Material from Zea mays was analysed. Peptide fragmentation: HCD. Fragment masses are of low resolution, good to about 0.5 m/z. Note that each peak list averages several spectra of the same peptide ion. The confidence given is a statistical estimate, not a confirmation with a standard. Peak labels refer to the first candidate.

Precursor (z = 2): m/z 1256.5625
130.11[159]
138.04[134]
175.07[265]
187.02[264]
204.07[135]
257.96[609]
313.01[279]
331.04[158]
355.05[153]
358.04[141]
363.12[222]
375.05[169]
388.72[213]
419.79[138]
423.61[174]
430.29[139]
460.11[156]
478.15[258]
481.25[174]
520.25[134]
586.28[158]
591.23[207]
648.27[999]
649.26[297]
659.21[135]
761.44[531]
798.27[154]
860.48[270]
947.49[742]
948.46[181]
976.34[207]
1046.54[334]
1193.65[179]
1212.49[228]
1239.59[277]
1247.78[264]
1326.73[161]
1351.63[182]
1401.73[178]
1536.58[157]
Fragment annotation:
* 363.12 = y(3)
* 478.15 = y(4)
* 591.23 = y(5)
* 648.27 = y(6)
* 761.44 = y(7)
* 860.48 = y(8)
* 947.49 = y(9)
* 1046.54 = y(10)
* 1193.65 = y(11)
* 1351.63 = y(13)
* 1536.58 = y(15)
* 187.02 = b(2)
* 257.96 = b(3)
* 976.34 = b(10)
* 130.11 = y(1)-NH3
* 460.11 = y(4)-H2O
* 1247.78 = p-H2O++
* 649.26 = y(6) M+1
* 948.46 = y(9) M+1
Top hit: GEAMQDASDAANSAM(ox)VSVIGLDSEK, very high
Elemental formula: C100H166N28O43S2; Theoretical neutral mass: 2511.1105 Da; Matched intensity: 63%